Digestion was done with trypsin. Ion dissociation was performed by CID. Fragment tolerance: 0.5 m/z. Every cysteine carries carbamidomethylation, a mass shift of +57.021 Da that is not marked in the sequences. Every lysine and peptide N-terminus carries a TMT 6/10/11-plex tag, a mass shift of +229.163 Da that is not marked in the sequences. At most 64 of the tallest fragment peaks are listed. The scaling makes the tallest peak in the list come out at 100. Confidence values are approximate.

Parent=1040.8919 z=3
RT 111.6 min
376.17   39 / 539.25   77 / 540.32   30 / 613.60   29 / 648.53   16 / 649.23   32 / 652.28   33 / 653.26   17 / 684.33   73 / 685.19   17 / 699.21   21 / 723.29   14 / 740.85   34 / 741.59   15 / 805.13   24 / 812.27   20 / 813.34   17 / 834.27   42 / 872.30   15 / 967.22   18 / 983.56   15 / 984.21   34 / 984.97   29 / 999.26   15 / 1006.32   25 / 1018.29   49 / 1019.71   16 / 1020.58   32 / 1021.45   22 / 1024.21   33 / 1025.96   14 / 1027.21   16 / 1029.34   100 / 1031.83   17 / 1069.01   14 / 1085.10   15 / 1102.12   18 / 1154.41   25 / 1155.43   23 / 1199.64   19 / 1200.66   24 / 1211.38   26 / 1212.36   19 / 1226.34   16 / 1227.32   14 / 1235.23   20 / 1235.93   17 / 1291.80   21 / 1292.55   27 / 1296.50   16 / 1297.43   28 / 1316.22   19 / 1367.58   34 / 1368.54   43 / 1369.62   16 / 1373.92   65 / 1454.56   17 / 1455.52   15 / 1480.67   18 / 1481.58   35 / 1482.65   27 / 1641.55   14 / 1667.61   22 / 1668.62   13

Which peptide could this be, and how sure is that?
1. ELGAVIDQVAAALWDQGSTNEALYK - 99%

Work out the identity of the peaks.
y1 = 376.17 | y2 = 539.25 | y2 M+1 = 540.32 | y3 = 652.28 | y3 M+1 = 653.26 | b12^2 = 684.33 | b5 = 699.21 | y4 = 723.29 | b13^2 = 740.85 | b6 = 812.27 | b14^2 = 834.27 | y16^2 or b17^2 = 984.21 | b18-H2O^2 = 1018.29 | b19-H2O^2 = 1069.01 | y8 or b9 = 1154.41 | b21^2 = 1199.64 | y9 = 1211.38 | y9 M+1 = 1212.36 | b22^2 = 1235.23 | b23^2 = 1291.80 | b11 or y22^2 = 1296.50 | y23-H2O^2 = 1316.22 | b12 = 1367.58 | y11 = 1454.56 | y11 M+1 = 1455.52 | b13 = 1480.67

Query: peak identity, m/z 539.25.
Peak m/z 539.25 -> y2: the last 2 residues (YK), charge 1+.